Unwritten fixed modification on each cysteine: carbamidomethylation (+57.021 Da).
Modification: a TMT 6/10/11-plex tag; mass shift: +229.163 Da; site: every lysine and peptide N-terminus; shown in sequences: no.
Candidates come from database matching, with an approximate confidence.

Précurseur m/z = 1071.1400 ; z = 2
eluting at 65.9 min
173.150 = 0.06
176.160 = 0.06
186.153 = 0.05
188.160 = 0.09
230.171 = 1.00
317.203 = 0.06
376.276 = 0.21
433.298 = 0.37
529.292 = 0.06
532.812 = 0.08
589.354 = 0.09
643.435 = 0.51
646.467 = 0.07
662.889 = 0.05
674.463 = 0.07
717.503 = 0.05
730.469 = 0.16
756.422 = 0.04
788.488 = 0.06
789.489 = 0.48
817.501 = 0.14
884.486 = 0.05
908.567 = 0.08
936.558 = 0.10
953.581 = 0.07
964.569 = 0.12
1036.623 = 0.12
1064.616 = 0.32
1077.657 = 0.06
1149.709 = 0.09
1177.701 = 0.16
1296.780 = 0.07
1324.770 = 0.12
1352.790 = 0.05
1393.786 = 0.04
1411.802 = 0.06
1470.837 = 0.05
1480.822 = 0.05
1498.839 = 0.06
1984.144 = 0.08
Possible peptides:
  SKDFQLFSSPLGK (99%)
Monoisotopic mass: 2140.2501 Da
Matched intensity: 86%
Backbone bonds with an ion: 11 of 12
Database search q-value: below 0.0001
Protein match: Serotransferrin (Tf, Q921I1)
Protein's organism: Mus musculus
Neutral mass: 2140.265 Da
Peak labels:
173.150 = 0.06 = ?
176.160 = 0.06 = ?
186.153 = 0.05 = ?
188.160 = 0.09 = ?
230.171 = 1.00 = intact tag
317.203 = 0.06 = b1
376.276 = 0.21 = y1
433.298 = 0.37 = y2
529.292 = 0.06 = ?
532.812 = 0.08 = ?
589.354 = 0.09 = b6²⁺
643.435 = 0.51 = y4
646.467 = 0.07 = a2
662.889 = 0.05 = b7²⁺
674.463 = 0.07 = b2
717.503 = 0.05 = ?
730.469 = 0.16 = y5
756.422 = 0.04 = ?
788.488 = 0.06 = ?
789.489 = 0.48 = b3
817.501 = 0.14 = y6
884.486 = 0.05 = ?
908.567 = 0.08 = a4
936.558 = 0.10 = b4
953.581 = 0.07 = ?
964.569 = 0.12 = y7
1036.623 = 0.12 = a5
1064.616 = 0.32 = b5
1077.657 = 0.06 = y8
1149.709 = 0.09 = a6
1177.701 = 0.16 = b6
1296.780 = 0.07 = a7
1324.770 = 0.12 = b7
1352.790 = 0.05 = y10
1393.786 = 0.04 = b8-H2O
1411.802 = 0.06 = b8
1470.837 = 0.05 = a9
1480.822 = 0.05 = b9-H2O
1498.839 = 0.06 = b9
1984.144 = 0.08 = ?

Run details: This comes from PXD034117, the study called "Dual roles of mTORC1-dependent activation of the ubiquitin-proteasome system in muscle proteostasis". The sample was taken from Mus musculus. The sample: material: skeletal muscle. Digestion was done with trypsin. Spectra were acquired on Q Exactive HF.